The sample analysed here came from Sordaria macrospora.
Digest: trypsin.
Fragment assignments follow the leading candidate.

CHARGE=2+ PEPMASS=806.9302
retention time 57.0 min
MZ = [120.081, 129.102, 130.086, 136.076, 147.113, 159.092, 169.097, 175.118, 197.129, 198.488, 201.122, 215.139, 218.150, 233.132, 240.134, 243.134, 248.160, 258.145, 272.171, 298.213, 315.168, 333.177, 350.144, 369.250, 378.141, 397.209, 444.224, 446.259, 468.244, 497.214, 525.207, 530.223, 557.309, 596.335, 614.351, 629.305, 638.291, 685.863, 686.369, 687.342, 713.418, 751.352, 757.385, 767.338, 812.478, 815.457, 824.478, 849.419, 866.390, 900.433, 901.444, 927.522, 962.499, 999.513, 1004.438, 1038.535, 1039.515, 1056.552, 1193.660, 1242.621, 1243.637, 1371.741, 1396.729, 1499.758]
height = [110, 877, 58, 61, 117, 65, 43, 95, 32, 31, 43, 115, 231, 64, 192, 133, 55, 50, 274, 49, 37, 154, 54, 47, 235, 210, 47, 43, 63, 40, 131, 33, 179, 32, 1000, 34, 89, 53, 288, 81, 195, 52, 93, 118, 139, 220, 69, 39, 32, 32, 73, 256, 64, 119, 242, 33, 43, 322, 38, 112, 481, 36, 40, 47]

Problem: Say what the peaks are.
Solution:
y1 +K: 147.113
y2 +A: 218.150
y3 +D: 333.177
y4 +L: 446.259
y6 +PA: 614.351
y7 +V: 713.418
y8 +V: 812.478
y9 +D: 927.522
y10 +E: 1056.552
y11 +W: 1242.621
y12^2 +K: 685.863
y13 +E: 1499.758
b2 +IE: 243.134
b4 +KW: 557.309
b7 +EDV: 900.433
b8 +V: 999.513
y1-18: 129.102
y1-17: 130.086
y2-17: 201.122
y3-18: 315.168
y6-18: 596.335
y10-18: 1038.535
y10-17: 1039.515
a2: 215.139
internal-PA: 169.097
internal-VP: 197.129
internal-EK-18: 240.134
internal-EK: 258.145
internal-PALD: 397.209
internal-EKW: 444.224
internal-PALDA: 468.244
internal-WEDV: 530.223
imm W: 159.092

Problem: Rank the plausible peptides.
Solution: IEKWEDVVPALDAK (secure)

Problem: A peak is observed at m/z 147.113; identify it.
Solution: m/z 147.113 = y1; the last residue (K), charge 1+.

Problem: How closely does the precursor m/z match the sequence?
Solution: Theoretical m/z = 806.9327, thus error = -3.1 ppm.